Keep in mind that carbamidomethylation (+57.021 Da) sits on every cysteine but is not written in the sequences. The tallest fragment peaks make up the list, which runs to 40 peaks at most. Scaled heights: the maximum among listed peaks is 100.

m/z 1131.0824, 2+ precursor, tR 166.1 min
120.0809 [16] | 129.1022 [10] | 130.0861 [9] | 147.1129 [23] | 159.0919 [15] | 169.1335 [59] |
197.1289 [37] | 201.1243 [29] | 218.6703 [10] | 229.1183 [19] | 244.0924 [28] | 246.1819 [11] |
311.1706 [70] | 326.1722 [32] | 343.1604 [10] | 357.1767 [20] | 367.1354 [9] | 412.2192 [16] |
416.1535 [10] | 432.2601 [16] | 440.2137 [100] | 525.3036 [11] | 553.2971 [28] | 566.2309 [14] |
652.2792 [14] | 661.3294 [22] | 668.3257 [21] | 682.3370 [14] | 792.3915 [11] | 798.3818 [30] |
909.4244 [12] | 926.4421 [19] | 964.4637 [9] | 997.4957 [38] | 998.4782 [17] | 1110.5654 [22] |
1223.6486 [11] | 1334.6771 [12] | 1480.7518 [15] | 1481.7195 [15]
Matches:
1. DLPVNEIEQLLAQHNDWVK | 99%
Modifications: none | Calculated monoisotopic mass: 2260.1488 Da | Precursor mass error: +0.6 ppm | Matched intensity: 85% | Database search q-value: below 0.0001 | Residues the ladder does not order: D1-L2, V4-E6, E8-Q9, N15-D16
Peaks accounted for: 147.11 (y1) | 246.18 (y2) | 432.26 (y3) | 661.33 (y5) | 798.38 (y6) | 926.44 (y7) | 997.50 (y8) | 1110.57 (y9) | 1223.65 (y10) | 1480.75 (y12) | 229.12 (b2) | 326.17 (b3) | 668.33 (b6) | 129.10 (y1-H2O) | 130.09 (y1-NH3) | 909.42 (y7-NH3) | 1334.68 (y11-NH3) | 201.12 (a2) | 169.13 (internal PV-CO) | 197.13 (internal PV) | 244.09 (internal NE) | 311.17 (internal PVN) | 343.16 (internal VNE) | 357.18 (internal NEI) | 367.14 (internal HND) | 416.15 (internal NDW) | 440.21 (internal PVNE) | 553.30 (internal PVNEI) | 682.34 (internal PVNEIE) | 159.09 (Imm-W)

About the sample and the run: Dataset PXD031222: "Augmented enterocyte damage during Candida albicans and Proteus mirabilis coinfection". Species listed for the study: Candida albicans and Proteus mirabilis HI4320. Sample details: strain: HI4320; medium: KBM cell culture medium; treatment: none (unconditioned medium); time: 5 h. The protein sample was treated with trypsin for digestion. MS instrument: Q Exactive HF.